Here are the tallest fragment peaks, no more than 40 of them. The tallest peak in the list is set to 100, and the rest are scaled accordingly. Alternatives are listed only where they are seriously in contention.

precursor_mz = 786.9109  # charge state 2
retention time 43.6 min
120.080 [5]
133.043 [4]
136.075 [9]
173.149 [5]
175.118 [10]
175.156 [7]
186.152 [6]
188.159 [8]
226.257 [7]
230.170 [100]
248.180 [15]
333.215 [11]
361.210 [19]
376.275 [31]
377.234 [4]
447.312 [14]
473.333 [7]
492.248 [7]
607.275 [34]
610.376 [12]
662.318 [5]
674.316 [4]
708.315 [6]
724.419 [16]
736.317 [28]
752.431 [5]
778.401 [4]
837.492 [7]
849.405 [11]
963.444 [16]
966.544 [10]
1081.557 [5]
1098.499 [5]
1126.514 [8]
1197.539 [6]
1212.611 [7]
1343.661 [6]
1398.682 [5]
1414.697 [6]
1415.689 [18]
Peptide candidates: {"[+229.1629]-MMDEINYAK[+229.1629]": "99%"}
Elemental formula: C63[13C]8H115N13[15N]2O20S2
Theoretical neutral mass: 1571.8093 Da
Matched intensity: 72%
Bonds covered: 8 of 8
Precursor neutral mass: 1571.807 Da
Order not fixed by the main ion series: none
Fragment assignments:
230.170,tag ion
607.275,b3
376.275,y1
736.317,b4
361.210,b1
963.444,b6
724.419,y4
447.312,y2
610.376,y3
849.405,b5
333.215,a1
966.544,y6
136.075,imm. Y
1126.514,b7
492.248,b2
1212.611,y8
837.492,y5
1197.539,b8
1081.557,y7
778.401,parent-NH3++

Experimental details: The material is from Homo sapiens. Conditions of this sample: strain: SaOS-2; material: osteosarcoma cells; tmt mix: MST4 overexpression and empty vector control, three replicates each. Proteolysis: trypsin. Precursors were fragmented using HCD; instrument: Orbitrap Fusion.